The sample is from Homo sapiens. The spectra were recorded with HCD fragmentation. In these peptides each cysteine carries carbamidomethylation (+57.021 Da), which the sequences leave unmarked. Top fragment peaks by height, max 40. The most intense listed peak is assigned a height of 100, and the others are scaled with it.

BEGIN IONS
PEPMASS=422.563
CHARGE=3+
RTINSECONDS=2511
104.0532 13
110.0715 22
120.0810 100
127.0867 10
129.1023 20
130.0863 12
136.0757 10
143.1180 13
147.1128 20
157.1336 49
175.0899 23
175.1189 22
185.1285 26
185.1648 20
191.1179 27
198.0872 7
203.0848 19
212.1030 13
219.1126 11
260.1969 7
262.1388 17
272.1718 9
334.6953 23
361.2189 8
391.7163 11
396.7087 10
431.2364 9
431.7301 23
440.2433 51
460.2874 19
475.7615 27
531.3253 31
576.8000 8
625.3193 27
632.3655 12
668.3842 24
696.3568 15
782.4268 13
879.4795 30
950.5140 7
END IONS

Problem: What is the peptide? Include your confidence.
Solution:
  LAMAPNHAVVSR (99%)

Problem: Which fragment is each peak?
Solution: 104.0532 [M immonium] | 110.0715 [H immonium] | 157.1336 [a2] | 175.0899 [int AM-CO] | 175.1189 [y1] | 185.1285 [b2] | 203.0848 [int AM] | 212.1030 [int PN] | 334.6953 [y6^2] | 361.2189 [y3] | 391.7163 [y7^2] | 431.2364 [y8-H2O^2] | 431.7301 [y8-NH3^2] | 440.2433 [y8^2] | 460.2874 [y4] | 475.7615 [y9^2] | 531.3253 [y5] | 576.8000 [y11^2] | 668.3842 [y6] | 782.4268 [y7] | 879.4795 [y8] | 950.5140 [y9]

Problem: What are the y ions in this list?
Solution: y1, y3, y4, y5, y6, y7, y8, y9 and y11.

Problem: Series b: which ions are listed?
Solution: b2.